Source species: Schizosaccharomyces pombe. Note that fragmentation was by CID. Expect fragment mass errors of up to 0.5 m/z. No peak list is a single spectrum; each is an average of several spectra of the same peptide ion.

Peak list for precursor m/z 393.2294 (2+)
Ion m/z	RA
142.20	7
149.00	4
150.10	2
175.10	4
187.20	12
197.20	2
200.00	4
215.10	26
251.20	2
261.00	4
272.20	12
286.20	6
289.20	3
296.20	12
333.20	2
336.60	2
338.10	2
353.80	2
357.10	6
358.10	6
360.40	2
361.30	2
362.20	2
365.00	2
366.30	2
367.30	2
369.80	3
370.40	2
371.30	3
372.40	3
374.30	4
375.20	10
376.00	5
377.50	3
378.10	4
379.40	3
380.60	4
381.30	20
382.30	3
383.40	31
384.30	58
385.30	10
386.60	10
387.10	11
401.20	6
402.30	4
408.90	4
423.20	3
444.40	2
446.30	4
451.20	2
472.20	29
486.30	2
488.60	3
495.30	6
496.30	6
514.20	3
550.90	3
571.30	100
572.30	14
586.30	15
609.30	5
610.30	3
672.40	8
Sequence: ITVAEPR
How sure: firm
PTMs: none | Calculated mass: 784.4443 Da | Explained intensity: 53% | Bond coverage: 6 of 6
Peak annotations:
mz,ion
175.10,y1
187.20,a2
197.20,b2-18
215.10,b2
272.20,y2
296.20,b3-18
384.30,parent-18^2+
401.20,y3
472.20,y4
514.20,b5
571.30,y5
572.30,y5 isotope
672.40,y6